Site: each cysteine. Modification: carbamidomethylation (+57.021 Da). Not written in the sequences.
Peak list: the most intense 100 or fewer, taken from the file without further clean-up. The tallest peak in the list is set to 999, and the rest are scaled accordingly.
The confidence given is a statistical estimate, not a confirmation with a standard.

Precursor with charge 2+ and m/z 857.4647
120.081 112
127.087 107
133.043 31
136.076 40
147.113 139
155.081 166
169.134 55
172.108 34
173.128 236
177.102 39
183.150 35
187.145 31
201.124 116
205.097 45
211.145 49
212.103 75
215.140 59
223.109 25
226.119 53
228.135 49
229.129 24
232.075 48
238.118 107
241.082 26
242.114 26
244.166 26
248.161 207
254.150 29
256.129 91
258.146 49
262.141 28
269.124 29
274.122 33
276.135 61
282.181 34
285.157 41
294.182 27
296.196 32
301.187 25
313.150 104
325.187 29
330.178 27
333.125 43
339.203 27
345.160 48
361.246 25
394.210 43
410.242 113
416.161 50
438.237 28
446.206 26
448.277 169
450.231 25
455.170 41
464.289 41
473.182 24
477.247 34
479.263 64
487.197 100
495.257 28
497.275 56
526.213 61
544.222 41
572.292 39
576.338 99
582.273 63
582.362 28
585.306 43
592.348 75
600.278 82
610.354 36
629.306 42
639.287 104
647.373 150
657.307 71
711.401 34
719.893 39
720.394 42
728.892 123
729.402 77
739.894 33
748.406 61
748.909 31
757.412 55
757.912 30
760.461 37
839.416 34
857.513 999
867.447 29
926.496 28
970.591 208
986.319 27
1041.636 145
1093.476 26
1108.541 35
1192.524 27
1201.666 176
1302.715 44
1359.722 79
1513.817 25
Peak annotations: 173.128 is a2, 970.591 is y9, 248.161 is y2, 1201.666 is y11, 448.277 is y4, 647.373 is y6, 1041.636 is y10, 147.113 is y1, 728.892 is y14(2+), 201.124 is b2, 410.242 is internal PLAQ, 238.118 is internal PGT-18, 313.150 is internal GPGT, 487.197 is internal PGTCA, 576.338 is y5, 256.129 is internal PGT, 1359.722 is y13, 212.103 is internal GPG, 748.406 is y15-18(2+), 497.275 is internal PLAQS, 757.412 is y15(2+), 416.161 is internal PGTC, 258.146 is b3, 345.160 is internal CAL, 1302.715 is y12, 394.210 is b5-18, 333.125 is internal TCA, 720.394 is y14-17(2+), 719.893 is y14-18(2+), 760.461 is y7, 610.354 is internal PLAQSI, 282.181 is internal ALP, 839.416 is b9-18, 133.043 is Imm-C(cam), 748.909 is y15-18(2+)+i, 757.912 is y15(2+)+i, 325.187 is internal LGPG, 495.257 is b6-18, 446.206 is internal TCAL, 361.246 is y3, 1513.817 is y15
Peptide call: SLGPGTCALPLAQSITK
Estimated confidence: 0.99
Modifications: only the fixed ones
Elemental formula: C74H128N20O24S
Precursor error: +1.0 ppm
Explained intensity: 48%
Precursor neutral mass: 1712.915 Da
Residues the ladder does not order: S1-L2, L9-P10

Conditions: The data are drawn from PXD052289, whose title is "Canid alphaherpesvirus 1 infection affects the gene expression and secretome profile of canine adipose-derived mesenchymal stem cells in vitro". The sample under study is from Canis lupus familiaris. Experimental condition: material: secretome (conditioned medium) of adipose-derived mesenchymal stem cells; medium: DMEM low glucose. Digested with trypsin. For these measurements the instrument was Q Exactive Plus.